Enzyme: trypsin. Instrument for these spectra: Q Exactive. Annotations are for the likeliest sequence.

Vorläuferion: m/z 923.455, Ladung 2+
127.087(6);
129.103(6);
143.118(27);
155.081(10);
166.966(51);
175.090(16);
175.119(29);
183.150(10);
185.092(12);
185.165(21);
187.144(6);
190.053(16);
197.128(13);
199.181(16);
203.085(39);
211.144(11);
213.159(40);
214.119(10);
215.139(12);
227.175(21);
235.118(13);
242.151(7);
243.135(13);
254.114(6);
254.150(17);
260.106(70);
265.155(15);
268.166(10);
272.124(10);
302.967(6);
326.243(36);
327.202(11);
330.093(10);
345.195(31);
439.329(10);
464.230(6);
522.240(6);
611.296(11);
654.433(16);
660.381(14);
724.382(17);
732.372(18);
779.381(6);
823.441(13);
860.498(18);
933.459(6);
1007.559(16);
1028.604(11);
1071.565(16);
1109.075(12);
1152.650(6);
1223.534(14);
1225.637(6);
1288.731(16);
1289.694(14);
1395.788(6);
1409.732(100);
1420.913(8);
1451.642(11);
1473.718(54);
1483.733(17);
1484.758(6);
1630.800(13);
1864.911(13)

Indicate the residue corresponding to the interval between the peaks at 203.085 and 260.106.
The gap comes to 57.021. The residue that fits is glycine (G), residue mass 57.021.

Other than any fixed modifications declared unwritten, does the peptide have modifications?
Yes. Modification list: oxidation on M15.

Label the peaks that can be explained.
y13-CH4SO 1409.732, b3 260.106, y13 1473.718, b2 203.085, y1 175.119, y8-CH4SO 860.498, y6 724.382, a2 175.090, y9 1071.565, y6-CH4SO 660.381, y5 611.296, GIP internal 268.166, PSS internal 272.124, PSS-H2O internal 254.114, y11-CH4SO 1225.637, y4 464.230

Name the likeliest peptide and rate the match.
  AMGIPSSMFTVIFAM[Oxidation]AR: confident

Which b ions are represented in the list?
b2 and b3.

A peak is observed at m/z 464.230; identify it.
It is y4 at m/z 464.230: the last 4 residues (AMAR), charge 1+.

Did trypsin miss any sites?
Zero.

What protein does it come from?
Citrate synthase (gltA, O68883, Salmonella typhimurium), residues 372 to 388; it is shared, with other genes numbering 1.